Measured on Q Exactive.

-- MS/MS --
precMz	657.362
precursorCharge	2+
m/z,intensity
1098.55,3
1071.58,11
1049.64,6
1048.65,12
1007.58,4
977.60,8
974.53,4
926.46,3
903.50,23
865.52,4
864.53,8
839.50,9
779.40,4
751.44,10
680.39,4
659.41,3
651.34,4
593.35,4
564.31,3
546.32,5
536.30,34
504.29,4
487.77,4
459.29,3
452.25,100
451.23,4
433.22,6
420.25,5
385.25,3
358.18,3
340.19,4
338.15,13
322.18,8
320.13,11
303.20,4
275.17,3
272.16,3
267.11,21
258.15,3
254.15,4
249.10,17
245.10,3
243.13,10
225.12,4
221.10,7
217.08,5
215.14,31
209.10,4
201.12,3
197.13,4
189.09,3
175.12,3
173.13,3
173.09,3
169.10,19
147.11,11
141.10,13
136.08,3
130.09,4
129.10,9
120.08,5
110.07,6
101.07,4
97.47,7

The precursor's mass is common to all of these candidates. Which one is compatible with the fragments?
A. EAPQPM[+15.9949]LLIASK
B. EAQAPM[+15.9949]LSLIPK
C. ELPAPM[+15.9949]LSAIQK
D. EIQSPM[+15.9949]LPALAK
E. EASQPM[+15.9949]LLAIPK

C; ELPAPM[+15.9949]LSAIQK. Per candidate, the matched b and y ions number 1 for A, 1 for B, 14 for C, 4 for D and 1 for E.

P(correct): 0.99
Ions assigned: 101.07 Q immonium; 129.10 y1-H2O; 130.09 y1-NH3; 141.10 PA-CO internal; 147.11 y1; 169.10 PA internal; 173.13 LS-CO internal; 201.12 LS internal; 215.14 a2; 225.12 b2-H2O; 243.13 b2; 245.10 PM[+15.9949] internal; 254.15 LSA-H2O internal; 258.15 y2-NH3; 272.16 LSA internal; 275.17 y2; 322.18 b3-H2O; 340.19 b3; 358.18 PM[+15.9949]L internal; 385.25 LSAI internal; 420.25 y8-CH4SO++; 452.25 y8++; 459.29 y4; 487.77 y9++; 536.30 y10++; 546.32 y5; 659.41 y6; 839.50 y8-CH4SO; 903.50 y8; 926.46 b9; 974.53 y9; 1007.58 y10-CH4SO; 1071.58 y10